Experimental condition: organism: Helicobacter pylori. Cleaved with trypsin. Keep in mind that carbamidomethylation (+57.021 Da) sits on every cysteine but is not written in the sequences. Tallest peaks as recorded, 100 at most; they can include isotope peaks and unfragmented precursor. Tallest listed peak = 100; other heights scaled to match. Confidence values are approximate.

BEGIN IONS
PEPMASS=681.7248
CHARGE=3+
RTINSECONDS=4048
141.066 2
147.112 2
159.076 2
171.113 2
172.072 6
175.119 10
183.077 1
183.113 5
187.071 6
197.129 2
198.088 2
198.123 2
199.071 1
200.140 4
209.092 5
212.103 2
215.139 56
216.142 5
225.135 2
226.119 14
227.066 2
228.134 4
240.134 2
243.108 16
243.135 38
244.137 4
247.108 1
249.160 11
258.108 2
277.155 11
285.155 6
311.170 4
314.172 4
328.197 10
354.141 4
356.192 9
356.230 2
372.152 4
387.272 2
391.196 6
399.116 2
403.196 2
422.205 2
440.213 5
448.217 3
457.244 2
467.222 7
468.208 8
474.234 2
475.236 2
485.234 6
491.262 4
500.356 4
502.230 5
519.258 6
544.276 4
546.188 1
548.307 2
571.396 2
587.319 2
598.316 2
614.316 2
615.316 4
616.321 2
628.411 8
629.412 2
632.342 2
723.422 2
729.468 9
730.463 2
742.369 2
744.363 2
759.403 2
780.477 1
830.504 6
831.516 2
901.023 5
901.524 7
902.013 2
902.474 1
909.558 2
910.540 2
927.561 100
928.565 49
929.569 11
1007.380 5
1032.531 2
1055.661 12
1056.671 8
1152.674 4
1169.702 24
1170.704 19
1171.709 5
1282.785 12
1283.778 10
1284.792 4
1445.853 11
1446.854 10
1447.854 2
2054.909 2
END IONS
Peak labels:
y1+ +R: 175.119
y3+ +VL: 387.272
y4+ +I: 500.356
y5+ +A: 571.396
y6+ +G: 628.411
y7+ +T: 729.468
y8+ +T: 830.504
y9+ +P: 927.561
y10+ +K: 1055.661
y11+ +N: 1169.702
y12+ +I: 1282.785
y13+ +Y: 1445.853
y13++: 723.422
y17++: 901.023
b2+ +IE: 243.135
b3+ +A: 314.172
b5+ +GN: 485.234
b6+ +I: 598.316
y7-H2O++: 356.230
y9-H2O+: 909.558
y9-NH3+: 910.540
y11-NH3+: 1152.674
b5-H2O+: 467.222
b5-NH3+: 468.208
b7-NH3+: 744.363
a2+: 215.139
a5+: 457.244
TG-H2O internal: 141.066
TG internal: 159.076
GN internal: 172.072
NI-CO internal: 200.140
NI internal: 228.134
AGN internal: 243.108
IY-CO internal: 249.160
EAG internal: 258.108
IY internal: 277.155
GNI internal: 285.155
AGNI internal: 356.192
EAGN internal: 372.152
NIY internal: 391.196
GNIY internal: 448.217
a2+ iso1: 216.142
b2+ iso1: 244.137
y6+ iso1: 629.412
y17++ iso1: 901.524
y9+ iso1: 928.565
y9+ iso2: 929.569
y10+ iso1: 1056.671
y11+ iso1: 1170.704
y11+ iso2: 1171.709
y12+ iso1: 1283.778
y12+ iso2: 1284.792
y13+ iso1: 1446.854
y13+ iso2: 1447.854
Best hit: IEAGNIYINKPTTGAIVLR
Conf.: 99%
Mods: none; Precursor error: +0.1 ppm; Bond coverage: 15 of 18; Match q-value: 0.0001; Precursor neutral mass: 2042.153 Da; Residues the ladder does not order: I1-E2, G4-N5, V17-L18